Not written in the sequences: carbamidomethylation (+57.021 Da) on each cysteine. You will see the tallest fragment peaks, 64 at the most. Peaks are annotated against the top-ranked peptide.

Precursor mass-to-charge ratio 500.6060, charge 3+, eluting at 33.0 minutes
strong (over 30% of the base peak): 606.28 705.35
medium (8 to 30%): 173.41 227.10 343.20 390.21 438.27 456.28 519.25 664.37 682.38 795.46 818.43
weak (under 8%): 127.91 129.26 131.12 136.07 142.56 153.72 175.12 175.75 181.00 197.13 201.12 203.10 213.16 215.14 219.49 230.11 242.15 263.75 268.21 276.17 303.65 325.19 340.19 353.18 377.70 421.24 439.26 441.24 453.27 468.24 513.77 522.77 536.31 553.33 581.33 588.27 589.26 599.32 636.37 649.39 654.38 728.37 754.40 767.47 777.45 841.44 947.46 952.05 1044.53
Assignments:
175.12 → y1
276.17 → y2
390.21 → y3
519.25 → y4
606.28 → y5
303.65 → y5++
705.35 → y6
353.18 → y6++
818.43 → y7
1044.53 → y9
522.77 → y9++
242.15 → b2
343.20 → b3
456.28 → b4
553.33 → b5
682.38 → b6
795.46 → b7
588.27 → y5-H2O
589.26 → y5-NH3
513.77 → y9-H2O++
325.19 → b3-H2O
438.27 → b4-H2O
536.31 → b5-NH3
664.37 → b6-H2O
777.45 → b7-H2O
654.38 → a6
767.47 → a7
197.13 → TL-H2O internal
213.16 → LV internal
215.14 → TL internal
227.10 → PE internal
230.11 → QT internal
340.19 → LPE internal
441.24 → TLPE internal
453.27 → LPEL internal
First choice: LQTLPELVSENTR
Reliability: 0.99
PTMs: none
Molecular formula: C64H110N18O23
Mass error: -2.0 ppm
Cleavages seen: 11 of 12
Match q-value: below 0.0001
From protein: Chromosome partition protein Smc (smc2, A0A0D8FWG2)
Protein positions: 33-45
Protein's organism: Ferrimicrobium acidiphilum
Observed mass: 1498.796 Da

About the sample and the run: The biological source of the sample is Ferrimicrobium acidiphilum DSM 19497. Sample conditions: strain: DSM 19497; material: cells. Protein digestion was performed with trypsin. Fragment spectra were generated by HCD and measured on Orbitrap Fusion.